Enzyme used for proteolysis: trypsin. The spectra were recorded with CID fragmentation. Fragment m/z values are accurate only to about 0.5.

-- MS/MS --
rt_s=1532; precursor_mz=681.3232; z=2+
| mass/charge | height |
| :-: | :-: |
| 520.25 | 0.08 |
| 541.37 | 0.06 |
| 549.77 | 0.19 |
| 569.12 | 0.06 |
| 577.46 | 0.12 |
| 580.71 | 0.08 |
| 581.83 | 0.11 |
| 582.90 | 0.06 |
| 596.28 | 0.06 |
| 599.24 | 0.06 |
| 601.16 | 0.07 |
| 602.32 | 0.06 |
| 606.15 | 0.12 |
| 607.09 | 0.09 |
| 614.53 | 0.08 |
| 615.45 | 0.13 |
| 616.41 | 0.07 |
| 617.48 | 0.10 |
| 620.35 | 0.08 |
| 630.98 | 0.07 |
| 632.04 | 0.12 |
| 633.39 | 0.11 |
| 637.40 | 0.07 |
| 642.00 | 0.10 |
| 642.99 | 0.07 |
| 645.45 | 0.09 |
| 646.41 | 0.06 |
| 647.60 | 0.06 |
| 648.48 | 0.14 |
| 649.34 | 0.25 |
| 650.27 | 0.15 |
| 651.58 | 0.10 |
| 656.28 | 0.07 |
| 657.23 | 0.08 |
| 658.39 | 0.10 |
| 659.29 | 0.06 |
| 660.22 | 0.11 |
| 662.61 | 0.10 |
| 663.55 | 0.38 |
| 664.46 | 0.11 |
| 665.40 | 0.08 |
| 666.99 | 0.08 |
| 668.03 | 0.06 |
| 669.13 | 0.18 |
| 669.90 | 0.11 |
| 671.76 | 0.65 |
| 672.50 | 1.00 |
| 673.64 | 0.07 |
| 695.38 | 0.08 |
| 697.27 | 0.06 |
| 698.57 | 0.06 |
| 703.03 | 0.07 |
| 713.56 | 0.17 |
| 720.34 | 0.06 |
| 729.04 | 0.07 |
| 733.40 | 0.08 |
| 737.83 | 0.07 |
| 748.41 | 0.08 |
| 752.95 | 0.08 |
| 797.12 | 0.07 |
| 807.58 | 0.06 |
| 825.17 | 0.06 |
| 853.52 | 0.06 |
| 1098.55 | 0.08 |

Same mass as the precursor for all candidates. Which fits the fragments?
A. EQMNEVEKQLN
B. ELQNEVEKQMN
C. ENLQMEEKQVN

Candidate B, ELQNEVEKQMN.

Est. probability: 98%
Annotated peaks: precursor-H2O++ (672.50) | y5 (649.34) | b10++ (615.45) | y4 (520.25) | b9 (1098.55) | y6 (748.41) | b6-H2O (695.38) | b5-H2O (596.28)